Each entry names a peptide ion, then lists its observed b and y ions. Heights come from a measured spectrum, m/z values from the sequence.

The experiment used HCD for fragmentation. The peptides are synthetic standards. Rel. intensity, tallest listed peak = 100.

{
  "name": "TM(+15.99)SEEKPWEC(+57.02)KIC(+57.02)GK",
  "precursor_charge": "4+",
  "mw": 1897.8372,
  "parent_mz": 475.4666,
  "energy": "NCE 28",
  "ions": [[147.113, 4, "y1"], [204.134, 3, "y2"], [239.128, 2, "y4++"], [249.090, 13, "b2"], [303.176, 1, "y5++"], [336.122, 2, "b3"], [364.165, 9, "y3"], [383.191, 16, "y6++"], [393.188, 15, "y9+++"], [435.886, 2, "y10+++"], [447.712, 3, "y7++"], [465.165, 3, "b4"], [477.249, 13, "y4"], [478.900, 6, "y11+++"], [521.915, 2, "y12+++"], [540.752, 7, "y8++"], [550.925, 100, "y13+++"], [567.742, 1, "b9++"], [584.918, 1, "b14+++"], [589.278, 48, "y9++"], [599.937, 19, "y14+++"], [605.344, 4, "y5"], [653.326, 9, "y10++"], [717.847, 14, "y11++"], [722.303, 1, "b6"], [765.375, 5, "y6"], [782.368, 3, "y12++"], [825.884, 2, "y13++"], [894.417, 4, "y7"], [1080.496, 1, "y8"], [1177.549, 2, "y9"]]
}

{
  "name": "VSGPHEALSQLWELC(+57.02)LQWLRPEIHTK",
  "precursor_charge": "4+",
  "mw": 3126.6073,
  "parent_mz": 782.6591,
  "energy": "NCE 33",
  "ions": [[147.113, 39, "y1"], [187.108, 24, "b2"], [248.160, 32, "y2"], [341.182, 17, "b4"], [385.219, 22, "y3"], [478.241, 14, "b5"], [503.751, 13, "b10++"], [560.293, 16, "b11++"], [590.335, 13, "y9++"], [607.283, 26, "b6"], [653.333, 27, "b12++"], [654.365, 27, "y10++"], [678.321, 43, "b7"], [710.907, 23, "y11++"], [724.399, 39, "y6"], [774.396, 12, "b14++"], [790.922, 60, "y12++"], [791.405, 100, "b8"], [847.464, 73, "y13++"], [878.437, 31, "b9"], [880.500, 33, "y7"], [911.985, 67, "y14++"], [993.584, 14, "y8"], [994.508, 18, "b25+++"], [1005.025, 66, "y15++"], [1006.495, 68, "b10"], [1061.567, 23, "y16++"], [1119.579, 60, "b11"], [1179.663, 25, "y9"], [1305.659, 15, "b12"]]
}

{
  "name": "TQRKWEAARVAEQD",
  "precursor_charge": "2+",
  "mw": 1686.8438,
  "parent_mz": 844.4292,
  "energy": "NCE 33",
  "ions": [[230.114, 31, "b2"], [386.215, 34, "b3"], [564.307, 22, "b9++"], [649.360, 17, "b11++"], [713.881, 100, "b12++"], [729.876, 23, "y12++"], [777.910, 56, "b13++"], [829.432, 21, "b6"], [859.427, 55, "y8"], [988.469, 24, "y9"], [1174.549, 34, "y10"], [1302.644, 36, "y11"]]
}

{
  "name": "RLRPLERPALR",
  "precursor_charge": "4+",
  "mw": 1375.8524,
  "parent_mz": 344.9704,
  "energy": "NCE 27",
  "ions": [[175.119, 20, "y1"], [175.120, 20, "b4+++"], [213.650, 42, "b3++"], [228.650, 23, "y4++"], [270.192, 16, "b2"], [288.203, 21, "y2"], [306.701, 9, "y5++"], [307.863, 31, "b7+++"], [317.863, 14, "y8+++"], [318.719, 10, "b5++"], [359.240, 23, "y3"], [363.893, 7, "b9+++"], [369.896, 9, "y9+++"], [371.222, 27, "y6++"], [383.240, 17, "b6++"], [401.588, 7, "b10+++"], [407.591, 53, "y10+++"], [427.764, 24, "y7++"], [456.293, 50, "y4"], [476.290, 100, "y8++"]]
}

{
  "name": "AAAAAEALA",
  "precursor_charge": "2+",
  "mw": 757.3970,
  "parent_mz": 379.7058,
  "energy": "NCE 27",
  "ions": [[143.081, 24, "b2"], [203.139, 23, "y2"], [214.119, 20, "b3"], [285.156, 25, "b4"], [356.193, 17, "b5"], [474.256, 45, "y5"], [485.235, 100, "b6"], [556.273, 37, "b7"]]
}

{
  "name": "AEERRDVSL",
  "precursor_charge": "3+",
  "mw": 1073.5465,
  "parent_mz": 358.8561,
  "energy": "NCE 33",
  "ions": [[132.102, 18, "y1"], [201.087, 7, "b2"], [219.134, 5, "y2"], [321.670, 5, "b5++"], [379.183, 100, "b6++"], [428.717, 10, "b7++"], [437.741, 4, "y7++"], [472.233, 9, "b8++"], [502.262, 7, "y8++"]]
}

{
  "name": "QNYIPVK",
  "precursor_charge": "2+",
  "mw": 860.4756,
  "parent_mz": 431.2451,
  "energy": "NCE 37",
  "ions": [[147.113, 58, "y1"], [243.109, 7, "b2"], [246.181, 26, "y2"], [343.234, 100, "y3"], [406.172, 8, "b3"], [456.318, 9, "y4"], [519.256, 1, "b4"], [619.381, 3, "y5"], [733.424, 1, "y6"]]
}

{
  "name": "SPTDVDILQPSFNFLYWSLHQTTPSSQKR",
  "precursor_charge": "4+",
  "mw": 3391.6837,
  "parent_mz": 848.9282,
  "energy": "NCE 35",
  "ions": [[175.119, 44, "y1"], [185.092, 30, "b2"], [286.140, 10, "b3"], [303.214, 5, "y2"], [351.698, 7, "y6++"], [401.167, 34, "b4"], [500.235, 28, "b5"], [516.775, 4, "y9++"], [518.305, 6, "y4"], [585.305, 28, "y10++"], [605.337, 6, "y5"], [615.262, 77, "b6"], [641.847, 5, "y11++"], [685.363, 20, "y12++"], [702.389, 71, "y6"], [728.346, 100, "b7"], [778.402, 31, "y13++"], [803.437, 28, "y7"], [808.741, 15, "y20+++"], [841.430, 37, "b8"], [851.428, 11, "y21+++"], [859.934, 46, "y14++"], [904.485, 42, "y8"], [916.476, 37, "y15++"], [969.489, 30, "b9"], [990.010, 16, "y16++"], [1032.543, 44, "y9"], [1047.032, 25, "y17++"], [1120.566, 21, "y18++"], [1153.573, 7, "b11"], [1164.082, 14, "y19++"], [1169.602, 41, "y10"], [1212.608, 59, "y20++"], [1282.686, 13, "y11"], [1369.718, 23, "y12"], [1555.798, 13, "y13"], [1718.861, 8, "y14"]]
}

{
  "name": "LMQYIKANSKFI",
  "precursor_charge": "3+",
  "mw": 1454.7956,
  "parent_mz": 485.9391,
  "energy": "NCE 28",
  "ions": [[132.102, 21, "y1"], [245.132, 35, "b2"], [279.170, 60, "y2"], [373.190, 16, "b3"], [404.240, 24, "y7++"], [407.265, 6, "y3"], [460.782, 26, "y8++"], [494.297, 8, "y4"], [536.254, 8, "b4"], [542.313, 56, "y9++"], [589.324, 7, "b10++"], [606.343, 100, "y10++"], [608.340, 7, "y5"], [671.863, 78, "y11++"], [679.377, 23, "y6"], [807.472, 34, "y7"], [920.556, 24, "y8"], [1083.620, 20, "y9"]]
}

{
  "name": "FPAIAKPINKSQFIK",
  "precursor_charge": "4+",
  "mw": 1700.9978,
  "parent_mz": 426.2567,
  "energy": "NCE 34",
  "ions": [[147.113, 47, "y1"], [245.128, 18, "b2"], [260.197, 18, "y2"], [268.166, 2, "y4++"], [316.166, 17, "b3"], [358.882, 21, "y9+++"], [375.729, 4, "y6++"], [389.901, 1, "b11+++"], [401.580, 2, "y10+++"], [407.265, 16, "y3"], [425.259, 1, "y11+++"], [429.250, 4, "b4"], [432.587, 1, "b12+++"], [432.751, 18, "y7++"], [462.954, 8, "y12+++"], [486.633, 9, "y13+++"], [489.293, 15, "y8++"], [500.287, 2, "b5"], [518.984, 18, "y14+++"], [535.324, 10, "y4"], [537.819, 100, "y9++"], [601.866, 24, "y10++"], [622.356, 39, "y5"], [628.382, 1, "b6"], [637.385, 34, "y11++"], [648.377, 3, "b12++"], [693.927, 15, "y12++"], [729.446, 15, "y13++"], [750.451, 16, "y6"], [864.494, 35, "y7"], [977.578, 10, "y8"], [1074.631, 50, "y9"], [1202.726, 1, "y10"], [1273.763, 2, "y11"]]
}

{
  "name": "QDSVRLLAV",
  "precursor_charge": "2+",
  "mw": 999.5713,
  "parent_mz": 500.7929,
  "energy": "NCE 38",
  "ions": [[118.086, 95, "y1"], [189.123, 61, "y2"], [244.093, 13, "b2"], [293.651, 4, "b5++"], [302.207, 2, "y3"], [331.125, 4, "b3"], [350.193, 5, "b6++"], [406.735, 4, "b7++"], [430.193, 1, "b4"], [442.253, 39, "b8++"], [571.393, 31, "y5"], [586.294, 21, "b5"], [670.461, 20, "y6"], [699.378, 17, "b6"], [757.493, 100, "y7"], [812.462, 13, "b7"], [872.520, 51, "y8"], [883.500, 8, "b8"]]
}